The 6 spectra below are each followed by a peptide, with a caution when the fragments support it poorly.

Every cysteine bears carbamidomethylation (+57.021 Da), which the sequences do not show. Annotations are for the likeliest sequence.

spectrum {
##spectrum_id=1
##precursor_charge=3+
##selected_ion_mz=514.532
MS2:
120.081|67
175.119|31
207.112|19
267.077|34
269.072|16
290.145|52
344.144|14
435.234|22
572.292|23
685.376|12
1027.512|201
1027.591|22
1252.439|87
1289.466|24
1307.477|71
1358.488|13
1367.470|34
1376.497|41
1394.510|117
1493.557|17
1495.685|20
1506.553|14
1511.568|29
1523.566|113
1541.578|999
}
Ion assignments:
1541.58 → prec
1394.51 → y13
1252.44 → b12
1307.48 → y12
120.08 → imm F
290.15 → y2
1376.50 → y13-H2O
1367.47 → b13
175.12 → y1
1289.47 → y12-H2O
207.11 → a2
Assignment: FSSQEAASSFGDDR + a calcium ion in place of two protons (+37.947 Da) (site open) - 40%

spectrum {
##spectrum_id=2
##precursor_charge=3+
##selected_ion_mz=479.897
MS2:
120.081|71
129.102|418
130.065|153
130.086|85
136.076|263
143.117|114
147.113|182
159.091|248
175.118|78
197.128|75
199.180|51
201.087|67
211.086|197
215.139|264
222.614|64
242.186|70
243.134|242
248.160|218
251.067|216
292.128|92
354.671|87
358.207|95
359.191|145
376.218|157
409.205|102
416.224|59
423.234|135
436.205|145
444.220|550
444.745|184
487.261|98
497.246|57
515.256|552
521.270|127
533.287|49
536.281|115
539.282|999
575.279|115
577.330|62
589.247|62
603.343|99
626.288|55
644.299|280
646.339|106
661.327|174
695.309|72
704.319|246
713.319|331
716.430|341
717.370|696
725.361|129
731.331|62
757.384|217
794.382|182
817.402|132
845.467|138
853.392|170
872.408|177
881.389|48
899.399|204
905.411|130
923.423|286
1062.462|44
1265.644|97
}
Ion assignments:
539.28 → y4
515.26 → b5
444.22 → b4
129.10 → y1-H2O
713.32 → b7
923.42 → y7
644.30 → b6
136.08 → imm Y
159.09 → imm W
248.16 → y2
899.40 → b8
794.38 → y6
147.11 → y1
376.22 → y3
359.19 → y3-NH3
905.41 → y7-H2O
725.36 → y5
521.27 → y4-H2O
487.26 → a5
358.21 → y3-H2O
292.13 → internal YQ
354.67 → y5-NH3^2
130.09 → y1-NH3
695.31 → b7-H2O
201.09 → internal AE
222.61 → b4^2
416.22 → a4
497.25 → b5-H2O
626.29 → b6-H2O
881.39 → b8-H2O
1062.46 → b9
Assignment: SRAEAES[Dehydrated]WYQTK - 90%
Mods: dehydration on S7; Bond coverage: 8 of 11; Residues the ladder does not order: S1-E4

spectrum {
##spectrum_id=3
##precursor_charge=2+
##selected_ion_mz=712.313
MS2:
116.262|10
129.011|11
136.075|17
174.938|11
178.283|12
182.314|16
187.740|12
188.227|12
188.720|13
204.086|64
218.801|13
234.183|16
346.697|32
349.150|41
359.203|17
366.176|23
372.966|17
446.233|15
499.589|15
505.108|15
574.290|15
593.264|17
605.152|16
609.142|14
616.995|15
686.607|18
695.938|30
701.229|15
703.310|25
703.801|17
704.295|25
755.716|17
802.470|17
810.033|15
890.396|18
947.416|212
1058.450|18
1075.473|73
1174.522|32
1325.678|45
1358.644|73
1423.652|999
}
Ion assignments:
947.42 → y10
1075.47 → y11
349.15 → b3
703.31 → prec-H2O^2
1058.45 → y11-NH3
890.40 → y9
703.80 → prec-NH3^2
136.08 → imm Y
593.26 → y12-H2O^2
359.20 → y3
574.29 → y5
446.23 → y4
Assignment: YGQQGS[Formyl]GSGQSPSR - 20% or YGQQGSGS[Formyl]GQSPSR - 20%
Too few site-determining ions to place the modification firmly.

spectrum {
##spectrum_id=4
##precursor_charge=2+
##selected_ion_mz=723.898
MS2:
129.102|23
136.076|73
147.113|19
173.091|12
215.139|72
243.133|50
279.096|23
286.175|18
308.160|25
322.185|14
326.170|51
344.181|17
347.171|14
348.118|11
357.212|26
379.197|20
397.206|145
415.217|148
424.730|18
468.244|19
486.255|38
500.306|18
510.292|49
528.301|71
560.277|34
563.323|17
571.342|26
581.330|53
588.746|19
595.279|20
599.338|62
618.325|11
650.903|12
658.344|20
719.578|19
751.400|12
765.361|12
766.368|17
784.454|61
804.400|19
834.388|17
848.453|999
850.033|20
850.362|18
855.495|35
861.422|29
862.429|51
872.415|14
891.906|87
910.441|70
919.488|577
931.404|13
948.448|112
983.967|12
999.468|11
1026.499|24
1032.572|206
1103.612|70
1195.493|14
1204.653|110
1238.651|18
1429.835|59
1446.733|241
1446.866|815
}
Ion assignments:
848.45 → y7
919.49 → y8
1032.57 → y9
415.22 → b4
397.21 → b4-H2O
1204.65 → y11
215.14 → a2
528.30 → b5
1103.61 → y10
599.34 → b6
784.45 → y7-CH4SO
581.33 → b6-H2O
326.17 → b3-H2O
243.13 → b2
510.29 → b5-H2O
855.50 → y8-CH4SO
571.34 → a6
357.21 → internal TALA
129.10 → y1-H2O
147.11 → y1
286.18 → internal ITA
500.31 → a5
424.73 → y7^2
344.18 → b3
563.32 → y4
173.09 → internal TA
751.40 → y6
Assignment: EITALAPSTM[Oxidation]K[Formyl]IK - 85%
Mods: oxidation on M10 and formylation on K11; Bond coverage: 8 of 12; Residues the ladder does not order: E1-I2, S8-T9, M10-I12

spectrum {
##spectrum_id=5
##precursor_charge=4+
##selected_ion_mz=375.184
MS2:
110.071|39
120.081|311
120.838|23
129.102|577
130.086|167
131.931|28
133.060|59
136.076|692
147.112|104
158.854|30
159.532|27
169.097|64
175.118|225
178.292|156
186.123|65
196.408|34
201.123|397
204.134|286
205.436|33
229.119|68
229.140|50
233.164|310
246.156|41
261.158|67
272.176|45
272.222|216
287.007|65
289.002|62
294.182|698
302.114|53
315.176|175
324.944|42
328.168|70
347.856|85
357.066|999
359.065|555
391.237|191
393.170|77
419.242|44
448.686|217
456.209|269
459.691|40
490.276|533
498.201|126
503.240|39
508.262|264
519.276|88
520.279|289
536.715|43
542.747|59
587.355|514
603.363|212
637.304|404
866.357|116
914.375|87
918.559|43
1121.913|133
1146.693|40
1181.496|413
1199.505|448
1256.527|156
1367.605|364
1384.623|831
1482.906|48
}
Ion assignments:
1384.62 → y13
129.10 → y1-H2O
1199.51 → y11
1181.50 → y11-H2O
1367.61 → y13-NH3
204.13 → y2
448.69 → y8-H2O^2
130.09 → y1-NH3
866.36 → b8
147.11 → y1
519.28 → y5
914.38 → y8
393.17 → y7^2
186.12 → y2-H2O
542.75 → y10^2
Assignment: LGKDAVEDLESVGK with a calcium ion in place of two protons (+37.947 Da) (unlocalised) - 90%
Protein match: Dermcidin (DCD, P81605)

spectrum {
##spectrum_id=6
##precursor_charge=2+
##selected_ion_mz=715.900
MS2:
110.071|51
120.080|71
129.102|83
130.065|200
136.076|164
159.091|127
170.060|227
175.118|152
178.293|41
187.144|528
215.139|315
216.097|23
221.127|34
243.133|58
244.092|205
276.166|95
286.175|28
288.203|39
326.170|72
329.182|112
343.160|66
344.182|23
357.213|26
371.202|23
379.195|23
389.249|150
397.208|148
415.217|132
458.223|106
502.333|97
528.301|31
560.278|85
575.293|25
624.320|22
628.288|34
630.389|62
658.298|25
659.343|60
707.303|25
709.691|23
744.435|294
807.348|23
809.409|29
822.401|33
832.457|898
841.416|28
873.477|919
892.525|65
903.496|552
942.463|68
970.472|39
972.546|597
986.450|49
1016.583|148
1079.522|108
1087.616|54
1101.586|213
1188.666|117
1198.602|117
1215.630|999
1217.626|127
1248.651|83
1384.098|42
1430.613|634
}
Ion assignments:
832.46 → y7
903.50 → y8
215.14 → a2
1016.58 → y9
397.21 → b4-H2O
415.22 → b4
1188.67 → y11
129.10 → y1-H2O
326.17 → b3-H2O
243.13 → b2
1087.62 → y10
528.30 → b5
286.18 → internal ITA
357.21 → internal TALA
344.18 → b3
Assignment: EITALAPSTMK[Formyl]IK - 20% or EITALAPS[Formyl]TMKIK - 10% or EITALAPST[Formyl]MKIK - 5%
Too few site-determining ions to place the modification firmly.

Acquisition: The sample was taken from Mus musculus. enzyme=trypsin. The experiment used Orbitrap Fusion Lumos as its mass spectrometer. Fragments with a clear isotope pattern were recalculated as singly charged ions.